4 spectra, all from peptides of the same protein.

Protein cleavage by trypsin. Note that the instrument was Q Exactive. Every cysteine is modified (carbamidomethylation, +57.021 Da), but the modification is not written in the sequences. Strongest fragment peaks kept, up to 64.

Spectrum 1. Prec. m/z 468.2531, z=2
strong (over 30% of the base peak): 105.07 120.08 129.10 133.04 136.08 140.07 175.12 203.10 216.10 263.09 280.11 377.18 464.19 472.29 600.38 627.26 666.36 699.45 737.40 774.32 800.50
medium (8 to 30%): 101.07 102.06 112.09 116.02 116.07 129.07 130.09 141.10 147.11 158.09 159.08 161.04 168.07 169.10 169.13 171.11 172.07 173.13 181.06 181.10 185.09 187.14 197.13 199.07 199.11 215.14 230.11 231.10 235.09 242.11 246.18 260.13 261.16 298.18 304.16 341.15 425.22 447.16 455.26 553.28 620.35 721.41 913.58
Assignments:
m/z 175.12: y1 +R
m/z 425.22: y3 +SY
m/z 553.28: y4 +Q
m/z 666.36: y5 +L
m/z 737.40: y6 +A
m/z 199.11: b2 +TP
m/z 158.09: y1-NH3
m/z 181.10: b2-H2O
m/z 171.11: a2
m/z 101.07: Q immonium
m/z 112.09: R-NH3 immonium
m/z 136.08: Y immonium
Possible identities:
1. TPALQSYR (0.99)
Further peaks fit a co-eluting peptide: TESATLTVKPVTR, 3+, precursor 468.27. Ions: b2 231.10, y4 472.29, y5 600.38, y6 699.45, y7 800.50

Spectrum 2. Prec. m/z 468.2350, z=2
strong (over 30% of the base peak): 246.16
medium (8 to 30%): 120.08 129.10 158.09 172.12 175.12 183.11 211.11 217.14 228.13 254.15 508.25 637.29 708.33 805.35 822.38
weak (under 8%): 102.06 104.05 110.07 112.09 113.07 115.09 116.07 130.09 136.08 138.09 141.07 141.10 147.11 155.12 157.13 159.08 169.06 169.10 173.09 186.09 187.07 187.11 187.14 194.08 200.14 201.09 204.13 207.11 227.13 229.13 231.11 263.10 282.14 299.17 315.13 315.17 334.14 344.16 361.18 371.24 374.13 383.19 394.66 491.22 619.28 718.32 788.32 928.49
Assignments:
m/z 175.12: y1 +R
m/z 246.16: y2 +A
m/z 361.18: y3 +D
m/z 508.25: y4 +F
m/z 637.29: y5 +E
m/z 708.33: y6 +A
m/z 822.38: y7 +N
m/z 228.13: b2 +LN
m/z 299.17: b3 +A
m/z 158.09: y1-NH3
m/z 229.13: y2-NH3
m/z 344.16: y3-NH3
m/z 491.22: y4-NH3
m/z 619.28: y5-H2O
m/z 805.35: y7-NH3
m/z 211.11: b2-NH3
m/z 282.14: b3-NH3
m/z 200.14: a2
m/z 159.08: internal DA-CO
m/z 173.09: internal AE-CO
m/z 186.09: internal NA
m/z 187.07: internal DA
m/z 201.09: internal AE
m/z 263.10: internal FD
m/z 315.13: internal NAE
m/z 334.14: internal FDA
m/z 102.06: E immonium
m/z 112.09: R-NH3 immonium
m/z 120.08: F immonium
Possible identities:
1. LNAEFDAR (0.99)

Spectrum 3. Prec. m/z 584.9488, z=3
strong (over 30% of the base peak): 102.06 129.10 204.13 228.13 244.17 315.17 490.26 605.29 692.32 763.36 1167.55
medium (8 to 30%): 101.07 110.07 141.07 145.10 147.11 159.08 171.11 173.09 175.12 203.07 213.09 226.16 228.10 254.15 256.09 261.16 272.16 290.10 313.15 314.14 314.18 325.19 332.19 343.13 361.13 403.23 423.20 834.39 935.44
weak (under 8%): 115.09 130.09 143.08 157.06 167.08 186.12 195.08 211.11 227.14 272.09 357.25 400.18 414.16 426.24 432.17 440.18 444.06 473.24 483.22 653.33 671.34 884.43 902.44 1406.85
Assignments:
m/z 147.11: y1 +K
m/z 204.13: y2 +G
m/z 332.19: y3 +Q
m/z 403.23: y4 +A
m/z 490.26: y5 +S
m/z 605.29: y6 +D
m/z 692.32: y7 +S
m/z 763.36: y8 +A
m/z 834.39: y9 +A
m/z 935.44: y10 +T
m/z 171.11: b2 +IG
m/z 272.16: b3 +T
m/z 129.10: y1-H2O
m/z 130.09: y1-NH3
m/z 186.12: y2-H2O
m/z 314.18: y3-H2O
m/z 315.17: y3-NH3
m/z 473.24: y5-NH3
m/z 254.15: b3-H2O
m/z 325.19: b4-H2O
m/z 426.24: b5-H2O
m/z 671.34: b8-H2O
m/z 244.17: a3
m/z 115.09: internal AA-CO
m/z 141.07: internal GT-H2O
m/z 143.08: internal AA
m/z 145.10: internal TA-CO
m/z 159.08: internal GT
m/z 173.09: internal TA
m/z 203.07: internal SD
m/z 272.09: internal SDS-H2O
m/z 290.10: internal SDS
m/z 361.13: internal ASDS
m/z 101.07: Q immonium
m/z 102.06: E immonium
Possible identities:
1. IGTATSGTETAASDSAQGK (0.99)

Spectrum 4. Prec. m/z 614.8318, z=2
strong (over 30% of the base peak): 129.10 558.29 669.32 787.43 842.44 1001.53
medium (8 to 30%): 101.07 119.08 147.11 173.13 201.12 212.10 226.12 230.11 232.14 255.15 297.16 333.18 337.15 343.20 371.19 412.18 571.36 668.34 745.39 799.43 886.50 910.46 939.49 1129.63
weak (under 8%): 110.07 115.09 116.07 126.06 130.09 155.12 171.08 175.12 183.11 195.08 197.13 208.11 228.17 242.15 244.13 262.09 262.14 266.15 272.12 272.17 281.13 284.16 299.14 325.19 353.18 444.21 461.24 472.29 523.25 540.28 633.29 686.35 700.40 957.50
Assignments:
m/z 147.11: y1 +K
m/z 262.14: y2 +D
m/z 333.18: y3 +A
m/z 461.24: y4 +Q
m/z 558.29: y5 +P
m/z 686.35: y6 +Q
m/z 799.43: y7 +I
m/z 201.12: b2 +LS
m/z 129.10: y1-H2O
m/z 130.09: y1-NH3
m/z 244.13: y2-H2O
m/z 444.21: y4-NH3
m/z 540.28: y5-H2O
m/z 668.34: y6-H2O
m/z 669.32: y6-NH3
m/z 910.46: y8-NH3
m/z 183.11: b2-H2O
m/z 284.16: b3-H2O
m/z 173.13: a2
m/z 297.16: internal PQA
m/z 325.19: internal TQI-H2O
m/z 343.20: internal TQI
m/z 412.18: internal PQAD
m/z 101.07: Q immonium
Possible identities:
1. LSTQIQPQADK (0.99)

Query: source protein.
FeS assembly protein SufD (HMPREF9195_01179, A0AA87TEX4, Treponema medium).

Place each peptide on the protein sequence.
TPALQSYR (175-182), LNAEFDAR (393-400), LSTQIQPQADK (401-411), IGTATSGTETAASDSAQGK (417-435).

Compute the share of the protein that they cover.
Sequence coverage: 46/441 residues, 10%.